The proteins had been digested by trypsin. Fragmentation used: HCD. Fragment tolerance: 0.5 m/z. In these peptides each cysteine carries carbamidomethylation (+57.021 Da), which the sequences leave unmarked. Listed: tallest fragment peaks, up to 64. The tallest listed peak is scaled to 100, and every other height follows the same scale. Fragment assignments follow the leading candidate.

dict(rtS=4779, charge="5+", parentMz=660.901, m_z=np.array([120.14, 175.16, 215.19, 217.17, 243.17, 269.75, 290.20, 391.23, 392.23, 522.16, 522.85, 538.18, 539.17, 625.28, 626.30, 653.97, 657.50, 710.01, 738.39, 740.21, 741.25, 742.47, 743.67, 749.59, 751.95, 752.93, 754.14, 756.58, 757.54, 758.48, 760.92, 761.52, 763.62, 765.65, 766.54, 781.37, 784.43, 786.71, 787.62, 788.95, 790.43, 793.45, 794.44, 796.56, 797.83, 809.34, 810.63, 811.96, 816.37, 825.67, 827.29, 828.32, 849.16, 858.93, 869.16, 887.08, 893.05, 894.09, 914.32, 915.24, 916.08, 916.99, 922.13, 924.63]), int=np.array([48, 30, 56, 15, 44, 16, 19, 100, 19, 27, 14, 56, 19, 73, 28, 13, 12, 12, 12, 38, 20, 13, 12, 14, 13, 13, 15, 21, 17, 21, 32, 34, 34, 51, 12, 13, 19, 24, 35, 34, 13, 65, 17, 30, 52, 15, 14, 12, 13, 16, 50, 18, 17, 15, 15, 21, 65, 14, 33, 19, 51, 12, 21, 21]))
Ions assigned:
175.16	y1 +R
290.20	y2 +D
391.23	y3 +T
538.18	y4 +F
269.75	y4++
625.28	y5 +S
740.21	y6 +D
827.29	y7 +S
914.32	y8 +S
793.45	y14++
243.17	b2 +LE
916.08	b15++
763.62	b19+++
796.56	b20+++ +V
893.05	b23+++ +SSD
809.34	y7-H2O
215.19	a2
657.50	p-H2O^5
120.14	imm(F)
392.23	y3 13C
539.17	y4 13C
626.30	y5 13C
741.25	y6 13C
828.32	y7 13C
915.24	y8 13C
Peptide matches:
#1 LEEEALHEYREDSNDKISEVSSDSFTDR - secure
PTMs: none | Molecular formula: C137H210N38O57 | Calculated mass: 3299.4702 Da | Intensity explained: 56% | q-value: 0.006 | Measured neutral mass: 3299.469 Da | Stretches of unproven order: L1-E2, E3-N14, K16-E19